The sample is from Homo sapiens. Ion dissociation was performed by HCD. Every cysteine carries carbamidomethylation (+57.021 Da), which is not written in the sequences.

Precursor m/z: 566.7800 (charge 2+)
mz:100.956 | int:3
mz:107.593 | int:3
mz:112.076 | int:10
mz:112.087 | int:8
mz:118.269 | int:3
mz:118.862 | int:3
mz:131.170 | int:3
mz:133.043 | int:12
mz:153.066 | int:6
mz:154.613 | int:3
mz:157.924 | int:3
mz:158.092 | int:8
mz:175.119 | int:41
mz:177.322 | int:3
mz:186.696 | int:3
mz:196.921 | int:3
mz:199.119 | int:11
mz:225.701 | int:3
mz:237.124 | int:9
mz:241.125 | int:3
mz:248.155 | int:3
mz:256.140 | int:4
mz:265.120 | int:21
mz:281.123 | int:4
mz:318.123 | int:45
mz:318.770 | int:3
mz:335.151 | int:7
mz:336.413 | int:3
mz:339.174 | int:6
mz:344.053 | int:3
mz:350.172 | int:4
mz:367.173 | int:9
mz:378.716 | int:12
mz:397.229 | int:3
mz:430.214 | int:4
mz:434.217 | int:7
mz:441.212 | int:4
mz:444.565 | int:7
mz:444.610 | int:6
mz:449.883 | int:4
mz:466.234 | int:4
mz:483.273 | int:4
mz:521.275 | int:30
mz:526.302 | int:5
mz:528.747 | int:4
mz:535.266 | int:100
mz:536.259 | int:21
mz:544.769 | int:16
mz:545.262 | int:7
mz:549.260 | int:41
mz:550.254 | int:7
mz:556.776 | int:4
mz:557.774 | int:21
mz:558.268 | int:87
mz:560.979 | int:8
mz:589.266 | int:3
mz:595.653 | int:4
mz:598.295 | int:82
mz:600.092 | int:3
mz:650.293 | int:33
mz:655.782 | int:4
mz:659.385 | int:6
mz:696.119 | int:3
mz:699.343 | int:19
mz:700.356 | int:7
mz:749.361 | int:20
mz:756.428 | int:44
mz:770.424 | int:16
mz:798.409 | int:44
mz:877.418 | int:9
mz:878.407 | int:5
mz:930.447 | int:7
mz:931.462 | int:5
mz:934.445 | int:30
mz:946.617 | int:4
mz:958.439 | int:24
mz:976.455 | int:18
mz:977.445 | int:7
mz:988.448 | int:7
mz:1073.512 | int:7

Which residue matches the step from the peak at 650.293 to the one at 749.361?
The spacing of 99.068 matches valine (V), whose residue mass is 99.068.

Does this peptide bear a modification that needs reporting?
Yes. Modification entry: acetylation on the N-terminus.

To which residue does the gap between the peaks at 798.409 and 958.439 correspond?
Gap 160.030: cysteine (C) with carbamidomethylation, residue mass 160.031.

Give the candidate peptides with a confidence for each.
(+42.01)-RGQVDTVCR
Confidence in the match: 99%

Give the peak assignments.
ion	m/z
y1	175.119
y2	335.151
y3	434.217
y4	535.266
y5	650.293
y6	749.361
y7	877.418
y8	934.445
b1	199.119
b2	256.140
b4	483.273
b5	598.295
b6	699.343
b6^2+	350.172
b7	798.409
b8	958.439
y1-NH3	158.092
y2-NH3	318.123
b3-NH3	367.173
a8	930.447
precursor-H2O^2+	557.774
precursor-NH3^2+	558.268
immonium R-NH3	112.087
immonium C(cam)	133.043